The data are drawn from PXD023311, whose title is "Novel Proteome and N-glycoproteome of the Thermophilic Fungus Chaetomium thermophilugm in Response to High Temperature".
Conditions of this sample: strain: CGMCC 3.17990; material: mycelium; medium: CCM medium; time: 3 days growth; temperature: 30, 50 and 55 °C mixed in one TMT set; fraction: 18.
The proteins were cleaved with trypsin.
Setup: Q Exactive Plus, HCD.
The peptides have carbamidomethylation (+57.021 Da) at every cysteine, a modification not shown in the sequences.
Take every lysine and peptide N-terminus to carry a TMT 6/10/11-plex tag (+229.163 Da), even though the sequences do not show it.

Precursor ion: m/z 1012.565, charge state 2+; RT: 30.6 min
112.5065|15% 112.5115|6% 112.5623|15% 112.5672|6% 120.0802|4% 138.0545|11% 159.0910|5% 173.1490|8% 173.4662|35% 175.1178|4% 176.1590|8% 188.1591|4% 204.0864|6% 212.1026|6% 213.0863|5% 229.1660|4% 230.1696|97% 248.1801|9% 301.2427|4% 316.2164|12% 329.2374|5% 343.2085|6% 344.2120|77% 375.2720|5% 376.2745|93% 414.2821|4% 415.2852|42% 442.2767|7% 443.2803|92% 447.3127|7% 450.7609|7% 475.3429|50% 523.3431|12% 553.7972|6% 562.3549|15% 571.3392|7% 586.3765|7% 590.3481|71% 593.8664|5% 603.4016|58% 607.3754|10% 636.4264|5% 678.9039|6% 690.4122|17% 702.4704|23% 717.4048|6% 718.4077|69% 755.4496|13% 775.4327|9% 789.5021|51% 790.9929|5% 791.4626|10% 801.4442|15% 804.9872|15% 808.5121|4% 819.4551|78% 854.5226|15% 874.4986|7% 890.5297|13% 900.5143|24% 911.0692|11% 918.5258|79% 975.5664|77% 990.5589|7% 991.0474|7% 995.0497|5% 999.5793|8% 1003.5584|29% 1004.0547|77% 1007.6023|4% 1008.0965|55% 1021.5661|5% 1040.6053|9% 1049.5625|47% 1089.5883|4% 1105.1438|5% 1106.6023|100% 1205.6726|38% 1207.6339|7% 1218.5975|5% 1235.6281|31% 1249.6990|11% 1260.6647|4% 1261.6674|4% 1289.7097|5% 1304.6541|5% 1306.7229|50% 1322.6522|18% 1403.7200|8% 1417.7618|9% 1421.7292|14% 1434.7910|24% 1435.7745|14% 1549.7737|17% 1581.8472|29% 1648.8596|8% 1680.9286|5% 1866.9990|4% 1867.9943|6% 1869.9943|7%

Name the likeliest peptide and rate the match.
- NVFQTVMGESVQVK: 99%

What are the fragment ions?
imm(F) = 120.08; cleaved tag = 230.17; a1 = 316.22; b1 = 344.21; y1 = 376.27; a2 = 415.29; b2 = 443.28; y2 = 475.34; a3 = 562.35; y3-NH3 = 586.38; b3 = 590.35; y3 = 603.40; a4 = 690.41; y4 = 702.47; b4 = 718.41; y5 = 789.50; a5 = 791.46; b5-H2O = 801.44; b5 = 819.46; a6 = 890.53; b6-H2O = 900.51; b6 = 918.53; y7 = 975.57; p-H2O++ = 1003.56; p-NH3++ = 1004.05; a7 = 1021.57; b7 = 1049.56; y8-NH3 = 1089.59; y9 = 1205.67; a9 = 1207.63; b9-NH3 = 1218.60; b9 = 1235.63; b10-H2O = 1304.65; y10 = 1306.72; b10 = 1322.65; b11-H2O = 1403.72; y11-NH3 = 1417.76; b11 = 1421.73; y11 = 1434.79; b12 = 1549.77; y12 = 1581.85; b13 = 1648.86; y13 = 1680.93